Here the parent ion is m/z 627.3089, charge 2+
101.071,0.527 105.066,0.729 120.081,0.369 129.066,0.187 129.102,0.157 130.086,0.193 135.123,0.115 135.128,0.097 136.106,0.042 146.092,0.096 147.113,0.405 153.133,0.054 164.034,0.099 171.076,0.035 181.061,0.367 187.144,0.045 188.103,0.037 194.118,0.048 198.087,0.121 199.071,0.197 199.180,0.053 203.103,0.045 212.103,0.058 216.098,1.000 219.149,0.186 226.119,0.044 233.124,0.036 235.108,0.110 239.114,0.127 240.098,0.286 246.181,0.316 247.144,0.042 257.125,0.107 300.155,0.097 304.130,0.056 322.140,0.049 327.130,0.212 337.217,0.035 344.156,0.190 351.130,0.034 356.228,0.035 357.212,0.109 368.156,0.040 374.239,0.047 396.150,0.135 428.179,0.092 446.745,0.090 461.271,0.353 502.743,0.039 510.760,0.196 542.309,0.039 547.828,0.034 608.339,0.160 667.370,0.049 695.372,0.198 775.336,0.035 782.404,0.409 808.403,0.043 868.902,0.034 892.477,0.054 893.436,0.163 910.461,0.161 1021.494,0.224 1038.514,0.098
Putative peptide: SQQQSSFSQVK
Estimated confidence: secure, 99%
Mods: none
Elemental formula: C52H84N16O20
Calculated mass: 1252.6048 Da
Error: -1.2 ppm
Bond coverage: 9 of 10
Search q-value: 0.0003
Precursor neutral mass: 1252.603 Da
Residues whose order the peaks leave open: S1-Q2
Peak annotations:
101.071	imm(Q)
120.081	imm(F)
129.102	y1-H2O+
130.086	y1-NH3+
147.113	y1+
188.103	a2+
198.087	b2-H2O+
199.071	b2-NH3+
216.098	b2+
235.108	int(SF)
246.181	y2+
257.125	int(QQ)
304.130	int(SSF-H2O)
322.140	int(SSF)
327.130	b3-NH3+
344.156	b3+
356.228	y3-H2O+
357.212	y3-NH3+
374.239	y3+
461.271	y4+
510.760	y9-H2O++
608.339	y5+
695.372	y6+
775.336	b7-H2O+
782.404	y7+
893.436	y8-NH3+
910.461	y8+
1021.494	y9-NH3+
1038.514	y9+

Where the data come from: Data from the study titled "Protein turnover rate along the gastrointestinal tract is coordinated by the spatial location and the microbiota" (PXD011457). Organism of origin: Mus musculus. Sample details: treatment: germ-free. The proteins had been digested by trypsin. MS2 fragmentation method: HCD.